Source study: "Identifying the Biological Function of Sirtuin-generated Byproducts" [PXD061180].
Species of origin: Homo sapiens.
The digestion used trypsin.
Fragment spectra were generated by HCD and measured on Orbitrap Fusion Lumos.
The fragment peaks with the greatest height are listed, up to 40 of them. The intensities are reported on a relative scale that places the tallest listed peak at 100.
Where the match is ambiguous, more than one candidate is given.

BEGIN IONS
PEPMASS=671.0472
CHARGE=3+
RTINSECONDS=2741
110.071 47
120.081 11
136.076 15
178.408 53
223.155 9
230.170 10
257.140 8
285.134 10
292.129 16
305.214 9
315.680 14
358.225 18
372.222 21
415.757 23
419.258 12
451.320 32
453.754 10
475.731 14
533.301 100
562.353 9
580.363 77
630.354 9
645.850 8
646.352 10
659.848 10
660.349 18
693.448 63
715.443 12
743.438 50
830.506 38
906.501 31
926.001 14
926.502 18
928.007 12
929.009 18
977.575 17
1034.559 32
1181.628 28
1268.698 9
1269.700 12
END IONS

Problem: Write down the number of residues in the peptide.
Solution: It has 11 residues.

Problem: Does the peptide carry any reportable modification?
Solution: Yes, it is modified: a TMTpro tag on the N-terminus and a TMTpro tag on K11.

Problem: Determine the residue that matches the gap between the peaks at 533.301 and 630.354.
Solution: The gap equals 97.053 and corresponds to proline (P), which has a residue mass of 97.053.

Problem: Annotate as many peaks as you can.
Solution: {"y(1) +K[+304.2071]": 451.320, "y(2) +E": 580.363, "y(3) +I": 693.448, "y(4) +H": 830.506, "y(4)(2+)": 415.757, "y(5) +F": 977.575, "y(7) +YQ": 1268.698, "b(1) +[+304.2071]-N": 419.258, "b(2) +N": 533.301, "b(3) +P": 630.354, "b(4) +I": 743.438, "b(5) +Y": 906.501, "b(6) +Q": 1034.559, "b(7) +F": 1181.628, "b(8)(2+) +H": 659.848, "y(2)-H2O": 562.353, "a(4)": 715.443, "int FH-CO": 257.140, "int FH": 285.134, "int YQ": 292.129, "imm. H": 110.071, "imm. F": 120.081, "imm. Y": 136.076, "intact tag": 305.214, "y(7) M+1": 1269.700}

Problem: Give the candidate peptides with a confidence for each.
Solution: [+304.2071]-NNPIYQFHIEK[+304.2071] (confidence 99%)